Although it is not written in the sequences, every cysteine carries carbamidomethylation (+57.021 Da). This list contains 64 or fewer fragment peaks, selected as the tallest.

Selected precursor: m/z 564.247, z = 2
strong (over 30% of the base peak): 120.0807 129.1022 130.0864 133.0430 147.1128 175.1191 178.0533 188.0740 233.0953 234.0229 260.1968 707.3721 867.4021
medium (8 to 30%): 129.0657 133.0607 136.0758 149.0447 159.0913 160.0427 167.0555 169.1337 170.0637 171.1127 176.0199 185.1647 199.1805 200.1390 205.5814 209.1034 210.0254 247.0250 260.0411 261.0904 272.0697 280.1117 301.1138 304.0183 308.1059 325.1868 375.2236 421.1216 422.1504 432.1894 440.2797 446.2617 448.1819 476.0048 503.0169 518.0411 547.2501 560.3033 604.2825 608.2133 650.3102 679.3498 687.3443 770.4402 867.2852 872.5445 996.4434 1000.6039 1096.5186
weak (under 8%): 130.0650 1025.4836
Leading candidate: MECFNADLK 99%
Formula: C47H74N12O16S2 | Cleavages seen: 8 of 8 | From protein: Sorting nexin-30 (SNX30, Q5VWJ9) | Protein positions: 379-387 | Taxon: Homo sapiens
Fragment matches:
147.11 y1
260.20 y2
375.22 y3
446.26 y4
560.30 y5
707.37 y6
867.40 y7
996.44 y8
261.09 b2
421.12 b3
129.10 y1-H2O
130.09 y1-NH3
233.10 a2
301.11 internal NAD
422.15 internal CFN
448.18 internal FNAD
120.08 imm. F
133.04 imm. C(cam)

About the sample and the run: Sample from Homo sapiens. The sample was digested using trypsin. Recorded with HCD fragmentation (instrument: Q Exactive HF).